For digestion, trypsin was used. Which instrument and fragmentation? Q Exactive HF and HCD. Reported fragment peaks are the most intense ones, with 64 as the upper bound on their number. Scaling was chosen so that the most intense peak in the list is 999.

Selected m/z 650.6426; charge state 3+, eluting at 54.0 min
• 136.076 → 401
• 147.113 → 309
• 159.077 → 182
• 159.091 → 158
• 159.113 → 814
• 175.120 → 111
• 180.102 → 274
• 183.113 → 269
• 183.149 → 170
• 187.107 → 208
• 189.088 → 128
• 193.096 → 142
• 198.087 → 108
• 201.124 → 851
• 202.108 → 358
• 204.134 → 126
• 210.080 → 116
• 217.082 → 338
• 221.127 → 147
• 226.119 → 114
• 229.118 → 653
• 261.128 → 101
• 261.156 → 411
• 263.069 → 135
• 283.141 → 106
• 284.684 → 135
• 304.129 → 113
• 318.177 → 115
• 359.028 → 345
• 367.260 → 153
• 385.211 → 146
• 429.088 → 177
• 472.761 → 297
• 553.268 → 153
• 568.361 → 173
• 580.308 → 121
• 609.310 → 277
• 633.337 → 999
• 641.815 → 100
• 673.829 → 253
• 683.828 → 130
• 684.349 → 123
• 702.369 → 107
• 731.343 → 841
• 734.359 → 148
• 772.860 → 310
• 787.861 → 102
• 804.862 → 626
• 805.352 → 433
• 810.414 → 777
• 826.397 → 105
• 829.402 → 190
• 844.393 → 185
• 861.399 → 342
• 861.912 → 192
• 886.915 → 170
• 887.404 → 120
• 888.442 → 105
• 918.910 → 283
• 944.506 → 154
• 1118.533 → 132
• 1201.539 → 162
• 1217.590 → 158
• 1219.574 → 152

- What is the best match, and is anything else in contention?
  1. LDLM(ox)DEGTDARDVLENK (very strong)

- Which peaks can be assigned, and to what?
  y1: 147.113
y2: 261.156
y8: 944.506
y8(2+): 472.761
y11(2+): 609.310
y12(2+): 673.829
y13(2+): 731.343
y14(2+): 804.862
y15(2+): 861.399
y16(2+): 918.910
b2: 229.118
y14-CH4SO(2+): 772.860
y15-CH4SO(2+): 829.402
y16-CH4SO(2+): 886.915
a2: 201.124